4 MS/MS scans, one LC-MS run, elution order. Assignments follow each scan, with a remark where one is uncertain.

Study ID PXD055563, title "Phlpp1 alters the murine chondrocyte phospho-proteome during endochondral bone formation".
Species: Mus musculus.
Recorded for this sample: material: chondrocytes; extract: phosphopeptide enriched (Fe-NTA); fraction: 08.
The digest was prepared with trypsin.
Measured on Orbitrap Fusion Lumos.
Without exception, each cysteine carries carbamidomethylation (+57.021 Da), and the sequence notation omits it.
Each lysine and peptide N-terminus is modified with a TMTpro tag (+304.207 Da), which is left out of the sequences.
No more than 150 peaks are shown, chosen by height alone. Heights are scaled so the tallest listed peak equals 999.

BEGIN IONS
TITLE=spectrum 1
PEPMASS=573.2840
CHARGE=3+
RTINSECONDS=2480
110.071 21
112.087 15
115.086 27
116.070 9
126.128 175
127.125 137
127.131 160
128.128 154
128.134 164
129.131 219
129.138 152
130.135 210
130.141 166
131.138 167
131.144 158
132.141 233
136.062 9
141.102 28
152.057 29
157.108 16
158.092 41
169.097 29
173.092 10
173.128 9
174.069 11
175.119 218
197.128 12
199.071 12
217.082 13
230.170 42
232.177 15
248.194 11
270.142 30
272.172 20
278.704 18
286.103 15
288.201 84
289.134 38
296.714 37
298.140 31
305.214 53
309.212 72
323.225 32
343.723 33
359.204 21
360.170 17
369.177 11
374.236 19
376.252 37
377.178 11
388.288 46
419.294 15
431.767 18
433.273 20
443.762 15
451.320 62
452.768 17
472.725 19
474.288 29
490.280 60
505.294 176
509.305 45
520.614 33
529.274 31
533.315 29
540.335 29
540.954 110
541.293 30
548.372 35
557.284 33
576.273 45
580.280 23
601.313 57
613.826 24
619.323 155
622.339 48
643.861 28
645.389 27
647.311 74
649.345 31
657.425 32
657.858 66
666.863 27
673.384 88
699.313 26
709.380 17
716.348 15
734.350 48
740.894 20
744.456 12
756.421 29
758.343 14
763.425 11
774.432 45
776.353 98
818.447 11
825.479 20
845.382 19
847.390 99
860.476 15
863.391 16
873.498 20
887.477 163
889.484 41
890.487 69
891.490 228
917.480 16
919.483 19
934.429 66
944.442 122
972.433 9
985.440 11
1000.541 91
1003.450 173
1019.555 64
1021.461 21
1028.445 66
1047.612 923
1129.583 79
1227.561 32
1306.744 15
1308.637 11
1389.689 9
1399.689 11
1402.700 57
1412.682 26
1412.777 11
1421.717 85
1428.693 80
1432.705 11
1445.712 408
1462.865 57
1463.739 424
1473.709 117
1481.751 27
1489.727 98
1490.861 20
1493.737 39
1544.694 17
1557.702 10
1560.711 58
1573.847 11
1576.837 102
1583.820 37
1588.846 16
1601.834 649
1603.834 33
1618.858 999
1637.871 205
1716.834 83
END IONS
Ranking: {"RRS(+79.97)AEDELAMR": "high, 90%"}
Calculated mass: 1716.8303 Da
Error: -0.1 ppm
Share of listed intensity explained: 30%
Stretches of unproven order: R1-R2, L8-A9
Labelled peaks:
m/z 112.087: R-NH3 immonium
m/z 126.128: reporter
m/z 127.125: reporter
m/z 127.131: reporter
m/z 128.128: reporter
m/z 128.134: reporter
m/z 129.131: reporter
m/z 129.138: reporter
m/z 130.135: reporter
m/z 130.141: reporter
m/z 131.138: reporter
m/z 131.144: reporter
m/z 132.141: reporter
m/z 157.108: y1-H2O
m/z 158.092: y1-NH3
m/z 175.119: y1
m/z 289.134: y2-NH3
m/z 305.214: tag ion
m/z 309.212: b2^2
m/z 343.723: b3-H3PO4^2
m/z 360.170: y3-NH3
m/z 443.762: b5-H3PO4^2
m/z 490.280: y4
m/z 580.280: y10-H3PO4^2
m/z 601.313: y5-H2O
m/z 619.323: y5
m/z 622.339: b8-H3PO4^2
m/z 657.858: b9-H3PO4^2
m/z 734.350: y6
m/z 756.421: a3
m/z 845.382: y7-H2O
m/z 863.391: y7
m/z 934.429: y8
m/z 1003.450: y9-H3PO4
m/z 1412.682: b9

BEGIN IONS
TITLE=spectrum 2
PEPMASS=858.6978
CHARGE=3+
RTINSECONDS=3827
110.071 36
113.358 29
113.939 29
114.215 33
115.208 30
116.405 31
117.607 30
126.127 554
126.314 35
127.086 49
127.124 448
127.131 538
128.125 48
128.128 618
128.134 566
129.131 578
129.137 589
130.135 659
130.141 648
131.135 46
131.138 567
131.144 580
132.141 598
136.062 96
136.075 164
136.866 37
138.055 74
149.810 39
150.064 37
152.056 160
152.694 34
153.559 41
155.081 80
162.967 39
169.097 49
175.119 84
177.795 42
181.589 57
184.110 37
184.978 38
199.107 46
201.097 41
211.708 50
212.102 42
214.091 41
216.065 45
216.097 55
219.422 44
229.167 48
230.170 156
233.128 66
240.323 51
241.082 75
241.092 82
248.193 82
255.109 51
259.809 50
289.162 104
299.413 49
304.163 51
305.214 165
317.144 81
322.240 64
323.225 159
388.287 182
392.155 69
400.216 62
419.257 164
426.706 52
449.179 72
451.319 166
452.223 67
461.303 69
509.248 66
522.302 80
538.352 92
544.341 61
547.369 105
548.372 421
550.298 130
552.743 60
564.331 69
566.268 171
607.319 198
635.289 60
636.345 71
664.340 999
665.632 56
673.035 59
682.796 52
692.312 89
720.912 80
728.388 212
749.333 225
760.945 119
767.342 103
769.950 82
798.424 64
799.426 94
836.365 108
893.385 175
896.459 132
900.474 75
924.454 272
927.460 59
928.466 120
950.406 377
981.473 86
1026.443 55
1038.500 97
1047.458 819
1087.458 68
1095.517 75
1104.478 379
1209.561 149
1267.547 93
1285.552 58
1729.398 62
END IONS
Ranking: {"NMGGPYGGGNYGPGGSGGS(+79.97)GGYGGR": "high, 95%"}
Calculated mass: 2573.0716 Da
Error: +0.0 ppm
Share of listed intensity explained: 71%
Stretches of unproven order: P5-Y6, Y11-S19
Labelled peaks:
m/z 126.127: reporter
m/z 127.086: internal-GP-CO
m/z 127.124: reporter
m/z 127.131: reporter
m/z 128.125: reporter
m/z 128.128: reporter
m/z 128.134: reporter
m/z 129.131: reporter
m/z 129.137: reporter
m/z 130.135: reporter
m/z 130.141: reporter
m/z 131.135: reporter
m/z 131.138: reporter
m/z 131.144: reporter
m/z 132.141: reporter
m/z 136.075: Y immonium
m/z 155.081: internal-GP
m/z 175.119: y1
m/z 212.102: internal-GGP
m/z 289.162: y3
m/z 305.214: tag ion
m/z 392.155: internal-GGNY
m/z 419.257: b1
m/z 452.223: y4
m/z 509.248: y5
m/z 522.302: a2
m/z 550.298: b2
m/z 552.743: y14-H3PO4^2
m/z 566.268: y6
m/z 607.319: b3
m/z 635.289: y7-H3PO4
m/z 636.345: a4
m/z 664.340: b4
m/z 692.312: y8-H3PO4
m/z 749.333: y9-H3PO4
m/z 836.365: y10-H3PO4
m/z 893.385: y11-H3PO4
m/z 896.459: a6
m/z 924.454: b6
m/z 950.406: y12-H3PO4
m/z 981.473: b7
m/z 1038.500: b8
m/z 1047.458: y13-H3PO4
m/z 1095.517: b9
m/z 1104.478: y14-H3PO4
m/z 1209.561: b10
m/z 1267.547: y15-H3PO4

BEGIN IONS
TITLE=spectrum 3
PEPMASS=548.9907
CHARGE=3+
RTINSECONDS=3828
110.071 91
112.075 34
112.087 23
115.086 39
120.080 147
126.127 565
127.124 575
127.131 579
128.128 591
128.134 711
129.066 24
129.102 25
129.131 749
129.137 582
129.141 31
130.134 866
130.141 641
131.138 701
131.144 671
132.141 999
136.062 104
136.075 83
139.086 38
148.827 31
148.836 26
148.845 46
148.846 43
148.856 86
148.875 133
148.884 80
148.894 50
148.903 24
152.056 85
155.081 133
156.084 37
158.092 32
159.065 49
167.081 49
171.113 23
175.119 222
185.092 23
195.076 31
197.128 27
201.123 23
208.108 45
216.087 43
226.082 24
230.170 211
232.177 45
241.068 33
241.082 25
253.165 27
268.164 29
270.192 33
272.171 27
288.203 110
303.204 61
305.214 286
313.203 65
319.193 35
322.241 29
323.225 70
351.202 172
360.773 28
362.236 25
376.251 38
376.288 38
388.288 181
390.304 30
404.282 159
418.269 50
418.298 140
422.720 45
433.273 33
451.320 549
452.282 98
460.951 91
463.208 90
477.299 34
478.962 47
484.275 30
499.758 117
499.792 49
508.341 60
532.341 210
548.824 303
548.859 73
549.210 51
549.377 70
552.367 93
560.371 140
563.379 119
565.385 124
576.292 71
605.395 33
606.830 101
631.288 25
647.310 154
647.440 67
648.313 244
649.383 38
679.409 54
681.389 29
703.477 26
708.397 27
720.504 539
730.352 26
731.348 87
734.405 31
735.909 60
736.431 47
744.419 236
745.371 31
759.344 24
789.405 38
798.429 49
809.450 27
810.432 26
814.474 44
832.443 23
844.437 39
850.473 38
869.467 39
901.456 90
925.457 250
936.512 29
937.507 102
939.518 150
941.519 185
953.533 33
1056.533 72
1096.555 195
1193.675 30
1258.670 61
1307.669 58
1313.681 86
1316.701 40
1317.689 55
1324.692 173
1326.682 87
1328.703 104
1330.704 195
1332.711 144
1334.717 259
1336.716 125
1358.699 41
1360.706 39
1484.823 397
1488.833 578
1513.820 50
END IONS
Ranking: {"FTQEDLRK": "high, 90%"}
Calculated mass: 1643.9492 Da
Error: +0.6 ppm
Share of listed intensity explained: 50%
Stretches of unproven order: T2-Q3, L6-R7
Labelled peaks:
m/z 112.087: R-NH3 immonium
m/z 120.080: F immonium
m/z 126.127: reporter
m/z 127.124: reporter
m/z 127.131: reporter
m/z 128.128: reporter
m/z 128.134: reporter
m/z 129.131: reporter
m/z 129.137: reporter
m/z 129.141: reporter
m/z 130.134: reporter
m/z 130.141: reporter
m/z 131.138: reporter
m/z 131.144: reporter
m/z 132.141: reporter
m/z 305.214: tag ion
m/z 418.269: y4^2
m/z 451.320: y1
m/z 452.282: b1
m/z 681.389: b3
m/z 703.477: y3-NH3
m/z 720.504: y3
m/z 810.432: b4
m/z 925.457: b5
m/z 1193.675: y7

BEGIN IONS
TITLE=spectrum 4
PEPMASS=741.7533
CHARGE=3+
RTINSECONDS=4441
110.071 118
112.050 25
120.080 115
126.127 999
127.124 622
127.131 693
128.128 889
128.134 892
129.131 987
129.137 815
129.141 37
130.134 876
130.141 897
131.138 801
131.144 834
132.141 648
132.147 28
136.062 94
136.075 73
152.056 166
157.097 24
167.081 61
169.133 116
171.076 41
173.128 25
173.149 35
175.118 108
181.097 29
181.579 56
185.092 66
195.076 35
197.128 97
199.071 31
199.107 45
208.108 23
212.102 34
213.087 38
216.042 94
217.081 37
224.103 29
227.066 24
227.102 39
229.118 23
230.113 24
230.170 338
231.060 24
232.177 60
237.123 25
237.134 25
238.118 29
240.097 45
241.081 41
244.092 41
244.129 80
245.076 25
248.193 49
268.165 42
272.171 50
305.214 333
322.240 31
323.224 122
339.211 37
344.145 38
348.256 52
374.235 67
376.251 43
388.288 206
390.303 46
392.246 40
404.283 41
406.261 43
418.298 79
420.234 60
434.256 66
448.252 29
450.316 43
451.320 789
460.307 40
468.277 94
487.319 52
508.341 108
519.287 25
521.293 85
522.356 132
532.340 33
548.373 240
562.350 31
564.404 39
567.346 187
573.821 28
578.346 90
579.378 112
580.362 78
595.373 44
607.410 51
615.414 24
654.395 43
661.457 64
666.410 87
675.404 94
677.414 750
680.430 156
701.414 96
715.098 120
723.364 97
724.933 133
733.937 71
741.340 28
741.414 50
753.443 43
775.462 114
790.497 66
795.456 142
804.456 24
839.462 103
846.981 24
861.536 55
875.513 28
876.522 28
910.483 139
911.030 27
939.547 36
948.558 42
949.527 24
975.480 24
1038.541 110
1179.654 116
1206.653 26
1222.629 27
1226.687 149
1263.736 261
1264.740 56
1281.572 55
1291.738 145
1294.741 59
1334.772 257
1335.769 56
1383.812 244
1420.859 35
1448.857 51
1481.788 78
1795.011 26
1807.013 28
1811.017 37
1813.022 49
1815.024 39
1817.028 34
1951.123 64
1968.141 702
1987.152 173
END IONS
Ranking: {"SLKES(+79.97)EALPEK": "low, 50%", "S(+79.97)LKESEALPEK": "low, 45%"}
The fragments leave the site open.
Labelled peaks under the best match:
m/z 126.127: reporter
m/z 127.124: reporter
m/z 127.131: reporter
m/z 128.128: reporter
m/z 128.134: reporter
m/z 129.131: reporter
m/z 129.137: reporter
m/z 129.141: reporter
m/z 130.134: reporter
m/z 130.141: reporter
m/z 131.138: reporter
m/z 131.144: reporter
m/z 132.141: reporter
m/z 132.147: reporter
m/z 305.214: tag ion
m/z 339.211: y3^2
m/z 392.246: b1
m/z 451.320: y1
m/z 487.319: b2-H2O
m/z 562.350: y2-H2O
m/z 580.362: y2
m/z 677.414: y3
m/z 724.933: b8-H3PO4^2
m/z 790.497: y4
m/z 861.536: y5
m/z 1448.857: b8-H3PO4